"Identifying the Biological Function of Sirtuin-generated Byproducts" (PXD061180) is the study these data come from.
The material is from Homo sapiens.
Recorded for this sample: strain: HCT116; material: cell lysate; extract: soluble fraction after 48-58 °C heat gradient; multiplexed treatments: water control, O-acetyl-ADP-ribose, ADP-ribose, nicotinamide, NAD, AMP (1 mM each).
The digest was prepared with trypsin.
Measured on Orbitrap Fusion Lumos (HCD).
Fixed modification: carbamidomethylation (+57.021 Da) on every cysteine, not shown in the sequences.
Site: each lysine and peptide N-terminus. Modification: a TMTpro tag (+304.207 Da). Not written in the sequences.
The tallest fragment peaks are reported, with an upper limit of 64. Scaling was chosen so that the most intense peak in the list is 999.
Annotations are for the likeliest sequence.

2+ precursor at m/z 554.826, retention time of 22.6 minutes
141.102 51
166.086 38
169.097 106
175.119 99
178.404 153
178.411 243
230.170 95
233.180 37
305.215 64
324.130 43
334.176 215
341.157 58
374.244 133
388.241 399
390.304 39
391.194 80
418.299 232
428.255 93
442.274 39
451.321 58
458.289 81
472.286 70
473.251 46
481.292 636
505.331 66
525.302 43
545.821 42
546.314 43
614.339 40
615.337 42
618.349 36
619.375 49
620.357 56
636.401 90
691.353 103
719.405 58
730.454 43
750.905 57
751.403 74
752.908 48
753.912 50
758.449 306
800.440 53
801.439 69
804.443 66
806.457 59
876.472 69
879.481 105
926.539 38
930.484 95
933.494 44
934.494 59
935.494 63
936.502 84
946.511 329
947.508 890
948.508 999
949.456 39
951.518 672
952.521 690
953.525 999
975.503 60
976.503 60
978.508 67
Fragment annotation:
m/z 166.086: y1
m/z 334.176: y3
m/z 691.353: y6
m/z 418.299: b1
m/z 505.331: b2
m/z 619.375: b3
m/z 388.241: b4^2
m/z 472.286: b6^2
m/z 473.251: y4-17
m/z 758.449: b4-17
m/z 428.255: b5-17^2
m/z 926.539: b6-17
m/z 390.304: a1
m/z 545.821: precursor-18^2
m/z 546.314: precursor-17^2
m/z 305.215: whole tag
Best candidate: LSNRPAF - low, 55% / ISNRPAF - very low, 30%
Measured neutral mass: 1107.637 Da